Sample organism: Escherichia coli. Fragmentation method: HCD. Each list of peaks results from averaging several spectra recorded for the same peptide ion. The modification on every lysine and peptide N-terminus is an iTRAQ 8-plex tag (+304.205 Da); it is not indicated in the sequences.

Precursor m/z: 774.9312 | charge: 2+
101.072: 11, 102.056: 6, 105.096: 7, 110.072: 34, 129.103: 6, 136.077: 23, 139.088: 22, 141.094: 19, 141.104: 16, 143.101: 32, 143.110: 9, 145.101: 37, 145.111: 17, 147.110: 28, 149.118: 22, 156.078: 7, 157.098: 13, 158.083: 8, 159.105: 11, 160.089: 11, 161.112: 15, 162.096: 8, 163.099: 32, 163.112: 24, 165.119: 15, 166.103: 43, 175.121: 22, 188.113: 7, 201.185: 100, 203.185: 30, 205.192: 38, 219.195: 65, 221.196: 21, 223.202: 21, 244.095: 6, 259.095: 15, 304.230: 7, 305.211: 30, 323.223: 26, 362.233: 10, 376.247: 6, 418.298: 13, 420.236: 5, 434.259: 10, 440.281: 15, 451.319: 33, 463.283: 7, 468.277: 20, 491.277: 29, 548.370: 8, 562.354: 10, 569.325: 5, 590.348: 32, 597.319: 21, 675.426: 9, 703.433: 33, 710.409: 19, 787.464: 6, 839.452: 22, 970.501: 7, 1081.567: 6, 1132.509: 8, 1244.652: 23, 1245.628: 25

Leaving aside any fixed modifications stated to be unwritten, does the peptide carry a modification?
No modification to report.

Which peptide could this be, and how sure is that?
  YELEMQK	0.99

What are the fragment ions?
451.319 (y1); 420.236 (y4²⁺); 1081.567 (y6); 468.277 (b1); 597.319 (b2); 710.409 (b3); 839.452 (b4); 970.501 (b5); 562.354 (y2-NH3); 440.281 (a1); 569.325 (a2); 101.072 (Q immonium); 102.056 (E immonium); 136.077 (Y immonium); 305.211 (tag ion)

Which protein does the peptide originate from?
Peptide chain release factor RF2 (prfB, P07012), residues 296 to 302.

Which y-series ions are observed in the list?
y1, y4 and y6.